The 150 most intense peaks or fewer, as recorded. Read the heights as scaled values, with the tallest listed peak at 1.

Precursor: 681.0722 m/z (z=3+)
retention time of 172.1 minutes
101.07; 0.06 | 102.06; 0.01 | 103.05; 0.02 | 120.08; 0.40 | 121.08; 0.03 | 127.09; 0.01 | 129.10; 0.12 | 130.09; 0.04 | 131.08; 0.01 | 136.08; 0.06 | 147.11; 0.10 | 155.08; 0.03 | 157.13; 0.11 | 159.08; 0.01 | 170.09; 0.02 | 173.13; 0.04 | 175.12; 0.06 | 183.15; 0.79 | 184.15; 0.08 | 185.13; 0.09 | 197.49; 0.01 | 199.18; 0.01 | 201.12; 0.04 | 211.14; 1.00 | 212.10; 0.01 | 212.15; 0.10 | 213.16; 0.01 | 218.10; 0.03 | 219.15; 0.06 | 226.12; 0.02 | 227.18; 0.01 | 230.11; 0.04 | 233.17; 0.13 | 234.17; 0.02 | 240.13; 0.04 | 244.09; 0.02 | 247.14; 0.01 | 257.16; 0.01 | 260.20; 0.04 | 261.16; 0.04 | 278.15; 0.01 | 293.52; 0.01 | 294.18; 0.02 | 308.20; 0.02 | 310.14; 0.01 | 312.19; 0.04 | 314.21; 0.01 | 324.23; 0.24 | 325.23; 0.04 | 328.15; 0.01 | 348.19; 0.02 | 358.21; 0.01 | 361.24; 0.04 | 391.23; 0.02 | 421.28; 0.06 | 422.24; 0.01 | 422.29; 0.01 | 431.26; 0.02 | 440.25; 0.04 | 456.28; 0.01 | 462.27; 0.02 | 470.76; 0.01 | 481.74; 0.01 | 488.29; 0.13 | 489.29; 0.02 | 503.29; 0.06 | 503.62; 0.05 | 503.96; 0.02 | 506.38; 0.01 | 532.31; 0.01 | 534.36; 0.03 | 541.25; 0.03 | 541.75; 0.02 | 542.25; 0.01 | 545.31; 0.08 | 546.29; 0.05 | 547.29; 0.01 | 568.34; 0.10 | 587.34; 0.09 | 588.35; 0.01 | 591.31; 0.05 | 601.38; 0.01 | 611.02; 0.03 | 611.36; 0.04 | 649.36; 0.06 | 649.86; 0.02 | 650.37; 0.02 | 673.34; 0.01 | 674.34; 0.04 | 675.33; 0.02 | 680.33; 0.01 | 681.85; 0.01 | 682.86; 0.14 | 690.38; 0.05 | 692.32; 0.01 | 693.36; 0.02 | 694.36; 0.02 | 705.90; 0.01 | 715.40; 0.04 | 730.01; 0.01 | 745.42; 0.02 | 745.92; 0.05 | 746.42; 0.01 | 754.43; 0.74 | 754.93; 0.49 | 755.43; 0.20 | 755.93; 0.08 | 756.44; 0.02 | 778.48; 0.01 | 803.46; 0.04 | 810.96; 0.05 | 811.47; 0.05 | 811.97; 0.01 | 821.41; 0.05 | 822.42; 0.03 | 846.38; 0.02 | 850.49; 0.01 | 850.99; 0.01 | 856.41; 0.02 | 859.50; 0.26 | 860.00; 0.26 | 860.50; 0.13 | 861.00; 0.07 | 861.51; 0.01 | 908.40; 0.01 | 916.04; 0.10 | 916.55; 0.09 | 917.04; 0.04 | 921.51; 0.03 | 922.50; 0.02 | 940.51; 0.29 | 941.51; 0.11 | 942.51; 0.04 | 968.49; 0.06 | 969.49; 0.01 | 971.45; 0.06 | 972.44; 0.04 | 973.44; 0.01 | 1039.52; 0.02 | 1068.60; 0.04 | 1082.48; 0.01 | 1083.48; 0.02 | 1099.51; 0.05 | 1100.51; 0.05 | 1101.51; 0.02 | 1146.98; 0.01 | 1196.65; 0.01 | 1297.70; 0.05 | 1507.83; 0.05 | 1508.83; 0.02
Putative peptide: PLLPIPITQKPQGAPETLK (confidence 0.99)
Mods: none | Chemical formula: C95H161N23O26 | Calculated mass: 2040.1983 Da | Bond coverage: 15 of 18 | Organism: Homo sapiens | Measured neutral mass: 2040.195 Da | Residues whose order the peaks leave open: P1-L2, G13-A14, P15-E16
Annotation:
101.07  immonium Q
102.06  immonium E
129.10  y1-H2O
130.09  y1-NH3
147.11  y1
183.15  a2
184.15  a2 isotope
199.18  internal LL-CO
211.14  b2
212.10  internal TQ-H2O
212.15  b2 isotope
226.12  internal PQ
227.18  internal LL
230.11  internal TQ
257.16  internal QK
260.20  y2
294.18  internal PIT-H2O
308.20  internal PIP
312.19  internal PIT
324.23  b3
325.23  b3 isotope
358.21  y7 2+
361.24  y3
421.28  b4
422.24  y8 2+
422.29  b4 isotope
440.25  internal PITQ
470.76  y9 2+
534.36  b5
568.34  internal PITQK
587.34  y5
588.35  y5 isotope
611.02  y17 3+
611.36  y17 3+ isotope
649.36  y12 2+
649.86  y12 2+ isotope
705.90  y13 2+
715.40  y7
745.42  y14-H2O 2+
745.92  y14-NH3 2+
746.42  y14-NH3 2+ isotope
754.43  y14 2+
754.93  y14 2+ isotope
755.43  y14 2+ 2nd isotope
755.93  y14 2+ 3rd isotope
810.96  y15 2+
811.47  y15 2+ isotope
811.97  y15 2+ 2nd isotope
850.49  y16-H2O 2+
850.99  y16-H2O 2+ isotope
859.50  y16 2+
860.00  y16 2+ isotope
860.50  y16 2+ 2nd isotope
861.00  y16 2+ 3rd isotope
916.04  y17 2+
916.55  y17 2+ isotope
922.50  y9-H2O
940.51  y9
941.51  y9 isotope
942.51  y9 2nd isotope
1068.60  y10
1196.65  y11
1297.70  y12
1507.83  y14
1508.83  y14 isotope

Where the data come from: The specimen is from Homo sapiens. Conditions of this sample: material: cells; extract: HLA class I bound peptides (immunoprecipitation); fraction: SCX fraction 2. Fragmentation | HCD.